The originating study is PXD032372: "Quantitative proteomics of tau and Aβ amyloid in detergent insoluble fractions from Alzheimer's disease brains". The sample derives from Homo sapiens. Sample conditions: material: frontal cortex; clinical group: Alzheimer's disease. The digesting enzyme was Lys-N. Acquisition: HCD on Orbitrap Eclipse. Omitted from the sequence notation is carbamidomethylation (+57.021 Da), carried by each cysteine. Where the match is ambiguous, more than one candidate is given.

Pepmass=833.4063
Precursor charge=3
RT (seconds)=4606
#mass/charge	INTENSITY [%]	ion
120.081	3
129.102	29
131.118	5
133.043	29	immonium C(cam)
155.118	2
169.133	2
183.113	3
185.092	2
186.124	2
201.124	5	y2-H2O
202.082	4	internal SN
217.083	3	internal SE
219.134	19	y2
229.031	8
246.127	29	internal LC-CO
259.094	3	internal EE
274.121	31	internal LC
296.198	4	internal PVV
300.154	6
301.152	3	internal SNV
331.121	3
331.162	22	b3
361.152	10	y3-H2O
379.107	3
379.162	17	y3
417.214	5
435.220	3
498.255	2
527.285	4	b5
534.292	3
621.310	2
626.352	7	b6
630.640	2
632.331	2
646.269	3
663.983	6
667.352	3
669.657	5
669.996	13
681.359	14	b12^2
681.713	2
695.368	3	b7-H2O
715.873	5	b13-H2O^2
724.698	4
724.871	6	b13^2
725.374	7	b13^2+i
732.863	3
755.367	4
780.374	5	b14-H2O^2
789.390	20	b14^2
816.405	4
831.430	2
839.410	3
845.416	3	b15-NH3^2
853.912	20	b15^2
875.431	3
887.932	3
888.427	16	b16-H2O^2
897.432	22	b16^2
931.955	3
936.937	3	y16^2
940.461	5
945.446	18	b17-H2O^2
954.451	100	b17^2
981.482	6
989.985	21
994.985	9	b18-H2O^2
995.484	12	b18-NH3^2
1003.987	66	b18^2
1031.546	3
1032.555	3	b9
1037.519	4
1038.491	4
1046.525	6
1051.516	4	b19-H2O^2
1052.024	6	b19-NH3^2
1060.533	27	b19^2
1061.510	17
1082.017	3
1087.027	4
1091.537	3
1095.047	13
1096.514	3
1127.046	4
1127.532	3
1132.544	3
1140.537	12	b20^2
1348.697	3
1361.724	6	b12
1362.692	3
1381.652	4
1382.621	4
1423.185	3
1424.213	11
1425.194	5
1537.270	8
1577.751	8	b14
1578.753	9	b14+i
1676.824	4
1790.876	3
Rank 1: KSDPVVSYRETVSEESNVLCLS
Estimated confidence: 99%
Alternatives: none close
PTMs: only the fixed ones
Molecular formula: C105H172N28O40S
Backbone bonds with an ion: 13 of 21
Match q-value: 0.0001
Source protein: Elongation factor 2 (EEF2, P13639)
Protein positions: 572-593
Protein's organism: Homo sapiens
Order not shown by the fragments: K1-D3, P4-V5, S7-R9, E10-V12, L21-S22